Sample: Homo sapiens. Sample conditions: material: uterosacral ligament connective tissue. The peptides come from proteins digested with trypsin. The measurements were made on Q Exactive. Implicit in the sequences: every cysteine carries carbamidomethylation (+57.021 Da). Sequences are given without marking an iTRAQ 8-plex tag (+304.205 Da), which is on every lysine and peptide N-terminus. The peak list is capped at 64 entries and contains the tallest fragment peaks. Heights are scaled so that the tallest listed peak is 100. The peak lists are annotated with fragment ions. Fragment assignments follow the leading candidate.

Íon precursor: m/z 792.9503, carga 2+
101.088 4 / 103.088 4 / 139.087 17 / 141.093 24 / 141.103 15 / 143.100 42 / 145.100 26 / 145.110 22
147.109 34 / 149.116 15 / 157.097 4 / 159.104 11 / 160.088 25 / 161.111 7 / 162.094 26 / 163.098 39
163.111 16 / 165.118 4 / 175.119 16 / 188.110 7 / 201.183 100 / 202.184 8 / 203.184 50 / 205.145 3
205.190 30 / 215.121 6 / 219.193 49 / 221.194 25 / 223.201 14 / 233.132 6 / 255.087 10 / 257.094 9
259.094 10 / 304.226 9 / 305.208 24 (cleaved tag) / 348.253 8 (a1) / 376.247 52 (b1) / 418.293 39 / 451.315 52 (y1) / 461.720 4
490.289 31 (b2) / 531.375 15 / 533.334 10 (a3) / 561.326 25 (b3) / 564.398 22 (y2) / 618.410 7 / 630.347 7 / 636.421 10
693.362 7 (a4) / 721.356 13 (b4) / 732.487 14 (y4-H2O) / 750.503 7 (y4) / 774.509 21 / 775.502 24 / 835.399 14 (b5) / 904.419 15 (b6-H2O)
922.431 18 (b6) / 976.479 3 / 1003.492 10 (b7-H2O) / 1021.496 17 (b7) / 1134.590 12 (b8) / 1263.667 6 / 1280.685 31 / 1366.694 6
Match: ANACNSVIK
Match probability: 99%
PTMs: only the fixed ones; Monoisotopic mass: 1583.8915 Da; Mass error: -3.4 ppm; Bonds covered: 8 of 8; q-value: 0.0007; Protein: Sarcoplasmic/endoplasmic reticulum calcium ATPase 2 (ATP2A2, P16615); Position in protein: 468-476; Taxon: Homo sapiens; Neutral mass: 1583.886 Da; Residues the ladder does not order: none